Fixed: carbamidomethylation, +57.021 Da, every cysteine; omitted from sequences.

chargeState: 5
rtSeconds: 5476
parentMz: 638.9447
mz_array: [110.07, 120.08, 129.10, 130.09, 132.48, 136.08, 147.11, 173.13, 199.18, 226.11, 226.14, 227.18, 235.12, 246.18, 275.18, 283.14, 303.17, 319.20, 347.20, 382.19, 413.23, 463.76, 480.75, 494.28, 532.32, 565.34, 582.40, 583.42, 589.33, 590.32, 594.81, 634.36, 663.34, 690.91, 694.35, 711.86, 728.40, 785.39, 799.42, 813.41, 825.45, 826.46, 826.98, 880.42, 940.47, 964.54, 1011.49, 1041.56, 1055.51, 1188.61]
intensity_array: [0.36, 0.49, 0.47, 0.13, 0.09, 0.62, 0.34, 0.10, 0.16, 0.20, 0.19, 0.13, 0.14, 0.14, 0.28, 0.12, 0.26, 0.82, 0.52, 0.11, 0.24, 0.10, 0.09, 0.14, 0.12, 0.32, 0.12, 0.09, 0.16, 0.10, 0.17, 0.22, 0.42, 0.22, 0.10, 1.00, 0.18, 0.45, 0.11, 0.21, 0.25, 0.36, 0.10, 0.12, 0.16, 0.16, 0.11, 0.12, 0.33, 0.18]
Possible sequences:
#1 KNIILEEGKEILVGDVGQTVDDPYATFVK [probable, 90%]
Elemental formula: C144H232N34O47 | Mass error: +1.9 ppm | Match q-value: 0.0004 | From protein: Cofilin-1 (CFL1, P23528) | Measured neutral mass: 3189.687 Da
What each peak is: immonium F = 120.08; y1-H2O = 129.10; y1-NH3 = 130.09; immonium Y = 136.08; y1 = 147.11; II-CO internal = 199.18; II internal = 227.18; y2 = 246.18; y7^2 = 413.23; y5 = 565.34; b5 = 582.40; b11^2 = 634.36; b12^2 = 690.91; y13-H2O^2 = 711.86; y6 = 728.40; y7 = 825.45; b15^2 = 826.46; y8 = 940.47; y9 = 1055.51

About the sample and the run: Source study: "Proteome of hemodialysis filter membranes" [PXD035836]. In terms of species, the sample is from Homo sapiens. Experimental condition: material: hemodialysis membrane eluate; clinical group: end stage renal disease; treatment: hemodialysis; extract: chaotropic buffer elution; time: day 5; method: Orbitrap Exploris 480 with FAIMS. Peptides were generated by digestion with trypsin. MS2 fragmentation method: HCD.